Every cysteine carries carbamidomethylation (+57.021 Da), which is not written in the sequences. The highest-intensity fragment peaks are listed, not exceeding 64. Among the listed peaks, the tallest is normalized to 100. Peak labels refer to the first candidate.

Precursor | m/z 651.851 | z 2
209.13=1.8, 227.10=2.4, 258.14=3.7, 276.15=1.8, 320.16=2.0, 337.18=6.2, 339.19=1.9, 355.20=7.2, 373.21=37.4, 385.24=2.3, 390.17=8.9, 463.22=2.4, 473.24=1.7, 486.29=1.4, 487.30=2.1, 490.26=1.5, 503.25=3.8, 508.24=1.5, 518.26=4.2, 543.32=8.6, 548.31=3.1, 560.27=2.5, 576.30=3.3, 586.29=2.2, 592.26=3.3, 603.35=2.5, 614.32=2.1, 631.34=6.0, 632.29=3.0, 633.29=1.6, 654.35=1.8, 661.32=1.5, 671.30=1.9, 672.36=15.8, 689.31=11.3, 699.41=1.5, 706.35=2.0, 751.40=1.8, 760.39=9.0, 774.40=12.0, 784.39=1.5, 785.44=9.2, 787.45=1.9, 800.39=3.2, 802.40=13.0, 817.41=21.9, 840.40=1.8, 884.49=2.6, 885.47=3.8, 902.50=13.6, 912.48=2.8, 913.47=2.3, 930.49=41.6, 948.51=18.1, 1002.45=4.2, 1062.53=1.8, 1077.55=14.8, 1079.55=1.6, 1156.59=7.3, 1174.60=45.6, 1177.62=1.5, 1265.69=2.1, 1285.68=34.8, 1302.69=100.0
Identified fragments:
1302.69: parent+
1174.60: y10+
930.49: b8+
373.21: y3+
817.41: b7+
948.51: y8+
672.36: y6+
1077.55: y9+
902.50: a8+
689.31: PEYLEG internal
785.44: y7+
760.39: b6+
390.17: PEY internal
543.32: y5+
1156.59: b10+
355.20: b3+
337.18: b3-H2O+
631.34: b5+
518.26: b4+
503.25: PEYL internal
258.14: y2-H2O+
800.39: b7-NH3+
632.29: PEYLE internal
912.48: b8-H2O+
603.35: a5+
227.10: PE internal
463.22: YLEG internal
913.47: b8-NH3+
614.32: b5-NH3+
276.15: y2+
209.13: b2-NH3+
654.35: y6-H2O+
490.26: a4+
486.29: y4+
Candidate: KPEYLEGLPEK
How sure: 99%
Modifications: none | Calculated monoisotopic mass: 1301.6867 Da | Explained intensity: 78% | Backbone bonds with an ion: 10 of 10 | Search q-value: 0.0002 | Observed mass: 1301.687 Da | Order taken from the database: none

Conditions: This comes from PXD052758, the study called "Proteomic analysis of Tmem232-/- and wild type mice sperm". This one is from Mus musculus. Sperm lysed in 8 M urea with protease inhibitors, sonicated, BCA-quantified, trypsin-digested, TMT-labelled; UPLC coupled to timsTOF Pro; MaxQuant search against UniProt mouse. Experimental condition: material: sperm from caudal epididymis; time: 8 weeks old; multiplexed genotypes: Tmem232 knockout and wild type. The protease here was trypsin. Run on timsTOF Pro. Multiply charged fragments may be listed at their singly charged m/z, since the data were charge-deconvoluted.